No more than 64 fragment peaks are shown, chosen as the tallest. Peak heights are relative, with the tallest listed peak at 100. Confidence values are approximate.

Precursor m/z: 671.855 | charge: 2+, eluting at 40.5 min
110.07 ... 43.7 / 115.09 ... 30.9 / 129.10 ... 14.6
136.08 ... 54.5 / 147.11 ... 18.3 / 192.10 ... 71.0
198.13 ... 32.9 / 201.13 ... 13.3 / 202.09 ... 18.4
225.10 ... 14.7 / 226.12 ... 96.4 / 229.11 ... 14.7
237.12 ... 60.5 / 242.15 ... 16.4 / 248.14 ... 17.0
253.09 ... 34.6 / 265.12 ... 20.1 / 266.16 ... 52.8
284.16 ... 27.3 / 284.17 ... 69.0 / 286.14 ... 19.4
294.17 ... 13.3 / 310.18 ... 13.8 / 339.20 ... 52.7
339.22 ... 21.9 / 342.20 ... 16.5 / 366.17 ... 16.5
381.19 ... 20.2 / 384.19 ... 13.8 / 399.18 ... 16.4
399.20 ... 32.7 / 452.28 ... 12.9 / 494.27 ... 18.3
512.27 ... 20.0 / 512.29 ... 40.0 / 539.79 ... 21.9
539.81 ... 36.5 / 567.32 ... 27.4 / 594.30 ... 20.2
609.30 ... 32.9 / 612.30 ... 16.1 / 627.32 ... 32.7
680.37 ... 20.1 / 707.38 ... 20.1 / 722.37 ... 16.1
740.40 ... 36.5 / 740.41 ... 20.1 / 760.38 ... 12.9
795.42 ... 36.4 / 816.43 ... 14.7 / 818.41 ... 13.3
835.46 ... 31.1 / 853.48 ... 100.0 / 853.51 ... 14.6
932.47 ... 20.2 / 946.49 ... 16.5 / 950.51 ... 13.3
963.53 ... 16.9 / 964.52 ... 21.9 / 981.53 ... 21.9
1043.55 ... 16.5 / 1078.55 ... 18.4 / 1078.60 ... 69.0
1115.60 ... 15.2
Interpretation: YTPQLIDLDHK
P(correct): 0.99
Mods: none
Molecular formula: C61H95N15O19
Bond coverage: 9 of 10
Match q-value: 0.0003
Protein match: Intraflagellar transport protein 46 homolog (Ift46, Q9DB07)
Position in protein: 85-95
Protein's organism: Mus musculus
Fragment annotation:
110.07  imm(H)
129.10  y1-H2O+
136.08  imm(Y)
147.11  y1+
198.13  PQ-CO internal
225.10  DH-CO internal
226.12  PQ internal
237.12  a2+
242.15  QL internal
253.09  DH internal
265.12  b2+
266.16  y2-H2O+
284.17  y2+
381.19  y3-H2O+
399.20  y3+
494.27  y4-H2O+
512.29  y4+
539.81  y9++
567.32  PQLID internal
609.30  y5-H2O+
627.32  y5+
740.40  y6+
835.46  y7-H2O+
853.48  y7+
963.53  y8-H2O+
964.52  y8-NH3+
981.53  y8+
1078.60  y9+

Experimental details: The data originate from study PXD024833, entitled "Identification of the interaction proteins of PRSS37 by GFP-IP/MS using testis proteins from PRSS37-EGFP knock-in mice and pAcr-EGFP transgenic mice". Species of origin: Mus musculus. Recorded for this sample: material: testis; genotype: PRSS37-EGFP knock-in heterozygous; extract: anti-GFP immunoprecipitation. The proteins had been digested by trypsin. The peptides were measured on TripleTOF 5600.